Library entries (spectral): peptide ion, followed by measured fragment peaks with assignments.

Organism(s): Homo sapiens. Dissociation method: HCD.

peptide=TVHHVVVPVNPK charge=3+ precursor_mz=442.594
    101.071;6
    110.071;40 <imm(H)>
    117.104;5
    120.081;100
    129.102;20 <y1-H2O>
    133.127;31
    136.076;22
    147.113;14 <y1>
    151.138;6
    167.081;6
    169.133;10
    171.149;5
    173.128;52 <a2>
    181.139;42
    187.144;5
    197.128;21
    199.144;6
    201.123;6 <b2>
    209.140;5
    215.139;5
    219.149;53
    226.155;9 <y2-H2O>
    236.190;5
    237.134;13
    244.158;11
    244.165;45 <y2>
    247.130;5
    247.144;14
    249.160;5
    258.098;5
    273.661;16
    275.125;17
    277.668;17 <y5^2+>
    296.160;6
    301.182;7
    301.672;12
    311.171;43 <int(PVN)>
    313.186;5
    323.195;12
    336.218;11
    338.182;16 <b3>
    340.152;5
    341.182;22 <y3-NH3>
    358.208;33 <y3>
    410.238;5 <int(VPVN)>
    423.249;24
    434.276;13
    447.246;13 <a4>
    457.276;6 <y4>
    475.241;39 <b4>
    488.951;5
    521.791;5
    546.315;10 <a5>
    554.330;73 <y5>
    556.299;5 <b5-H2O>
    574.309;46 <b5>
    607.815;39
    637.382;44
    649.384;5
    653.398;13 <y6>
    673.379;21 <b6>
    704.440;17
    851.536;6 <y8>
    863.495;14
Match confidence: 99%

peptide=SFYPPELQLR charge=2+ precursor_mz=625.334
    119.049;3
    120.081;8 <imm(F)>
    129.102;3
    130.086;3
    136.075;65 <imm(Y)>
    147.113;4
    162.091;2
    175.119;5 <y1>
    183.149;9
    185.164;9
    199.107;1 <int(PE-CO)>
    201.123;1
    204.134;4
    207.113;45 <a2>
    211.144;8
    227.102;3 <int(PE)>
    233.128;8 <int(YP-CO)>
    235.107;28 <b2>
    261.122;4 <int(YP)>
    353.148;1
    355.128;5
    358.213;4
    378.223;24 <y6^2+>
    380.162;2 <b3-H2O>
    398.169;3 <b3>
    416.261;2 <y3>
    426.750;100 <y7^2+>
    441.249;1
    459.257;3
    508.281;2 <y8^2+>
    510.741;1
    529.344;9 <y4>
    545.198;1
    565.302;1
    580.238;25
    658.385;6 <y5>
    678.371;1
    681.287;5
    696.390;1
    724.863;1
    738.413;1 <y6-NH3>
    755.439;63 <y6>
    835.462;3 <y7-NH3>
    852.492;94 <y7>
    1015.554;13 <y8>
    1038.486;4
Match confidence: 99%

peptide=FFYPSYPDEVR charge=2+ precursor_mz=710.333
    115.087;5
    119.049;2
    120.081;75 <imm(F)>
    129.102;33
    130.086;2
    133.043;2
    136.076;49 <imm(Y)>
    143.081;3
    147.113;3
    157.097;4 <int(PS-CO)>
    159.092;5
    159.112;6
    167.081;5 <int(PS-H2O)>
    175.119;11 <y1>
    183.150;3
    185.092;10 <int(PS)>
    198.124;2
    221.128;2
    226.118;12
    226.155;2
    228.135;2
    228.170;3
    229.118;4 <int(EV)>
    233.128;4 <int(YP-CO)>
    244.165;9
    255.145;3
    261.123;3 <int(YP)>
    267.149;87 <a2>
    274.187;15 <y2>
    283.144;2
    295.144;54 <b2>
    308.159;3 <y5^2+>
    325.187;4
    330.145;9 <int(YPS-H2O)>
    342.129;2 <int(PDE)>
    348.155;6 <int(YPS)>
    385.191;2
    403.230;11 <y3>
    413.187;2
    441.197;2 <int(PDEV)>
    458.208;2 <b3>
    467.297;2
    481.732;23 <y8^2+>
    537.776;3
    563.263;5 <y9^2+>
    587.805;3
    596.315;17
    598.285;2 <y5-NH3>
    615.309;36 <y5>
    646.330;20
    694.422;3
    776.370;3
    778.372;12 <y6>
    865.405;24 <y7>
    867.441;6
    944.446;4 <y8-H2O>
    945.433;3 <y8-NH3>
    962.457;100 <y8>
    966.510;8
    1031.557;3
    1074.550;2
    1094.571;4
    1125.521;20 <y9>
    1191.623;18
Match confidence: 99%

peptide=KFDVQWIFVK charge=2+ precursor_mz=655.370
    101.071;5 <imm(Q)>
    101.108;11 <a1>
    102.056;4
    110.072;4
    120.081;88 <imm(F)>
    129.102;100 <y1-H2O>
    130.066;4
    130.086;19 <y1-NH3>
    136.076;7
    147.113;43 <y1>
    159.092;8 <imm(W)>
    173.129;8
    191.118;4
    197.129;6
    199.107;4
    199.181;5
    205.097;5
    215.139;4
    219.150;4
    228.135;4 <int(VQ)>
    231.150;10
    246.181;22 <y2>
    261.160;4 <int(IF)>
    275.172;5
    343.161;11 <int(DVQ)>
    357.163;4
    388.256;4
    391.197;9 <b3>
    393.250;21 <y3>
    411.204;5
    413.709;4
    447.239;4 <int(WIF)>
    506.333;10 <y4>
    529.240;11 <int(DVQW)>
    533.304;5
    599.282;5
    601.296;4 <b5-NH3>
    615.378;6
    618.327;8 <b5>
    640.271;4
    642.325;5
    646.857;7 <precursor-NH3^2+>
    647.359;7 <precursor-NH3^2+ isotope>
    672.403;10
    676.310;5
    692.413;9 <y5>
    713.324;40
    759.438;7
    789.390;9
    790.375;4
    804.405;15 <b6>
    816.456;19
    820.472;8 <y6>
    826.409;13
    897.452;15
    917.486;15 <b7>
    919.530;11
    963.519;12
    1034.569;23 <y8>
    1036.556;6 <a8>
    1064.557;9 <b8>
    1163.630;4 <b9>
    1181.634;16 <y9>
    1183.629;5
Match confidence: 99%